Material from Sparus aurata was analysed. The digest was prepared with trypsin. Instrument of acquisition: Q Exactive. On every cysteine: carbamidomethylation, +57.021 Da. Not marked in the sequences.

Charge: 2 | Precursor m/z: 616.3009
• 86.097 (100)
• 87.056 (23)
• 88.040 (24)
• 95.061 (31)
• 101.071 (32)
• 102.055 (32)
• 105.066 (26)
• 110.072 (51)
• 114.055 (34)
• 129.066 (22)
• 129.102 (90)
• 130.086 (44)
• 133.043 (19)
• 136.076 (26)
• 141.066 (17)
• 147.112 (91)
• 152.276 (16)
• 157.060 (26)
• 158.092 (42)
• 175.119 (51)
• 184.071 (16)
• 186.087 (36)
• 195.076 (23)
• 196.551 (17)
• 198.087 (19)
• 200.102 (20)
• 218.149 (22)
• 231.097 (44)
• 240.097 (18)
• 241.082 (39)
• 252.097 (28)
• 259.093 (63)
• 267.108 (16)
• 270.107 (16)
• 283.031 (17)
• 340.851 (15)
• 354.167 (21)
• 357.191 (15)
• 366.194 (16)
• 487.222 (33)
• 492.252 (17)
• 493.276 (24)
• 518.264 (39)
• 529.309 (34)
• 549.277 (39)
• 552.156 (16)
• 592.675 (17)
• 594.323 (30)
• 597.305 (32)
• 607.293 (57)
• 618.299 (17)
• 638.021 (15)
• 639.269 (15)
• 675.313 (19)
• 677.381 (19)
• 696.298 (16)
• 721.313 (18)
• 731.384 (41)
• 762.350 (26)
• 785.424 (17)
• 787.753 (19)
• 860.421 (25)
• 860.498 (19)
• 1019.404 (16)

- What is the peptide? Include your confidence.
  - EELEHTFQAK - 0.99

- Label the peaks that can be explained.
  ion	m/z
y1	147.112
y2	218.149
y4	493.276
y5	594.323
y6	731.384
y6^2+	366.194
y7	860.421
b2	259.093
y1-18	129.102
y1-17	130.086
y6-18^2+	357.191
b2-18	241.082
b3-18	354.167
b6-18	721.313
a1	102.055
a2	231.097
prec-18^2+	607.293
imm(L/I)	86.097
imm(Q)	101.071
imm(H)	110.072

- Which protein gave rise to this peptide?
  Lamin B2 (LMNB2, A0A671Y1Y3), residues 287 to 296.